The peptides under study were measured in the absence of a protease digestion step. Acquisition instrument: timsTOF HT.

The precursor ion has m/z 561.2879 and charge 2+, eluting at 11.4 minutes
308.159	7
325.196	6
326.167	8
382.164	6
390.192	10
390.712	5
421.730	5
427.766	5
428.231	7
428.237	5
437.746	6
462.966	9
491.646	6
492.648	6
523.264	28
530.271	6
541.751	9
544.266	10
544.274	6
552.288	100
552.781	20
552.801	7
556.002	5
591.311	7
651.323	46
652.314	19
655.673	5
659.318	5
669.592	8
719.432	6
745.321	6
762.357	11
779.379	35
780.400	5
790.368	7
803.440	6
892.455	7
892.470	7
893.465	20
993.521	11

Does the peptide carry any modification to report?
The answer is no.

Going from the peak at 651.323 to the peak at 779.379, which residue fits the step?
The spacing comes out at 128.056. That corresponds to glutamine (Q), residue mass 128.059.

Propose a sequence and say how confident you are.
#1 QTLQQSRGFG - almost certain, 99%

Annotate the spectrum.
y5 at 523.264 | y6 +Q at 651.323 | y6²⁺ at 326.167 | y7 +Q at 779.379 | y7²⁺ at 390.192 | y8 +L at 892.470 | y9 +T at 993.521 | b7²⁺ at 421.730 | y7-NH3 at 762.357 | precursor-H2O²⁺ at 552.288 | precursor-NH3²⁺ at 552.781

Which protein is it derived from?
Transitional endoplasmic reticulum ATPase (Vcp, Q01853), residues 760 to 769.

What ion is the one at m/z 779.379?
The peak at m/z 779.379 comes from y7, that is, the last 7 residues (QQSRGFG), charge 1+.